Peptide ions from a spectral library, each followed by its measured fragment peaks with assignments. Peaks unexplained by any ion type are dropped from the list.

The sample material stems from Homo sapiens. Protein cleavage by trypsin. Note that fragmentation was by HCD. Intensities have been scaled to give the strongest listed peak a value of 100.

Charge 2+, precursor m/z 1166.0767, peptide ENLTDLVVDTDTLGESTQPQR
- 244.09 [21] <b2>
- 330.17 [10] <internal-LTD>
- 339.17 [12] <b3-H2O>
- 357.18 [25] <b3>
- 400.23 [71] <y3>
- 555.24 [15] <b5-H2O>
- 573.25 [28] <b5>
- 668.32 [18] <b6-H2O>
- 669.31 [16] <b6-NH3>
- 686.33 [30] <b6>
- 716.37 [20] <y6>
- 767.39 [25] <b7-H2O>
- 768.38 [21] <b7-NH3>
- 785.40 [27] <b7>
- 902.44 [59] <y8>
- 1015.52 [25] <y9>
- 1116.57 [21] <y10>
- 1332.63 [23] <y12>
- 1447.67 [71] <y13>
- 1546.74 [100] <y14>
- 1645.79 [37] <y15>
Confidence: 0.99

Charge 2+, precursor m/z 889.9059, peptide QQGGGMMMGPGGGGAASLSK
- 101.07 [8] <a1>
- 147.11 [6] <y1>
- 234.14 [17] <y2>
- 239.11 [7] <b2-H2O>
- 240.10 [7] <b2-NH3>
- 411.16 [53] <b5-NH3>
- 434.26 [8] <y4>
- 505.30 [14] <y5>
- 542.20 [56] <b6-NH3>
- 672.26 [7] <b7-H2O>
- 673.24 [21] <b7-NH3>
- 690.38 [8] <y8>
- 747.40 [9] <y9>
- 803.30 [11] <b8-H2O>
- 880.90 [78] <prec-H2O(2+)>
- 901.48 [38] <y11>
- 940.48 [8] <y12-H2O>
- 958.50 [100] <y12>
- 1089.54 [41] <y13>
- 1220.58 [23] <y14>
- 1522.68 [31] <y18>
Confidence: 0.99

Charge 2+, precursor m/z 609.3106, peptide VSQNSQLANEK
- 101.07 [53] <Imm-Q>
- 129.10 [62] <y1-H2O>
- 159.11 [43] <a2>
- 187.11 [25] <b2>
- 390.20 [43] <y3>
- 461.23 [50] <y4>
- 507.26 [40] <y9-H2O(2+)>
- 551.26 [20] <y10-NH3(2+)>
- 574.32 [50] <y5>
- 684.37 [22] <y6-H2O>
- 702.38 [32] <y6>
- 789.41 [38] <y7>
- 903.45 [100] <y8>
- 1118.54 [29] <y10>
Confidence: 0.99

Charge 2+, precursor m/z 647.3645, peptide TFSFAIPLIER
- 120.08 [15] <Imm-F>
- 175.12 [8] <y1>
- 207.11 [8] <internal-FS-CO>
- 221.13 [100] <a2>
- 235.11 [12] <internal-FS>
- 249.12 [35] <b2>
- 306.15 [15] <internal-SFA>
- 318.14 [24] <b3-H2O>
- 336.16 [8] <b3>
- 465.21 [8] <b4-H2O>
- 536.25 [8] <b5-H2O>
- 554.26 [5] <b5>
- 610.36 [8] <y5-NH3>
- 627.38 [100] <y5>
- 740.47 [28] <y6>
- 811.51 [47] <y7>
- 958.57 [24] <y8>
- 1045.61 [81] <y9>
Confidence: 0.99

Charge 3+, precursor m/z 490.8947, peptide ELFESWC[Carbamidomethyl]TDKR
- 102.06 [11] <a1>
- 120.08 [100] <Imm-F>
- 159.09 [10] <Imm-W>
- 175.12 [19] <y1>
- 215.14 [36] <a2>
- 303.21 [44] <y2>
- 340.16 [8] <y5(2+)>
- 433.21 [9] <y6(2+)>
- 476.72 [35] <y7(2+)>
- 519.29 [14] <y4>
- 532.24 [31] <y8-H2O(2+)>
- 541.24 [18] <y8(2+)>
- 614.78 [16] <y9(2+)>
- 679.32 [32] <y5>
Confidence: 0.99

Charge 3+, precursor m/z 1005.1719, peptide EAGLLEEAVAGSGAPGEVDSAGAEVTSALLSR
- 175.12 [12] <y1>
- 229.12 [6] <internal-EV>
- 242.15 [5] <internal-AGL>
- 245.12 [5] <y2-NH3>
- 258.11 [5] <b3>
- 262.15 [26] <y2>
- 284.12 [29] <internal-PGE>
- 371.19 [6] <b4>
- 375.24 [24] <y3>
- 383.19 [19] <internal-PGEV>
- 466.27 [6] <b5-H2O>
- 484.28 [11] <b5>
- 488.32 [20] <y4>
- 498.22 [45] <internal-PGEVD>
- 559.36 [19] <y5>
- 585.25 [15] <internal-PGEVDS>
- 595.31 [8] <b6-H2O>
- 613.32 [14] <b6>
- 646.39 [27] <y6>
- 724.35 [5] <b7-H2O>
- 742.36 [10] <b7>
- 747.44 [56] <y7>
- 795.39 [10] <b8-H2O>
- 813.40 [27] <b8>
- 846.50 [41] <y8>
- 870.94 [9] <y18-H2O(2+)>
- 879.95 [86] <y18(2+)>
- 894.45 [11] <b9-H2O>
- 912.47 [40] <b9>
- 965.49 [6] <b10-H2O>
- 975.55 [53] <y9>
- 983.50 [19] <b10>
- 1040.53 [9] <b11>
- 1046.59 [30] <y10>
- 1103.61 [100] <y11>
- 1174.65 [24] <y12>
- 1237.60 [11] <b14-H2O>
- 1255.62 [32] <b14>
- 1261.68 [23] <y13>
- 1376.71 [29] <y14>
- 1475.77 [9] <y15>
- 1758.88 [9] <y18>
Confidence: 0.99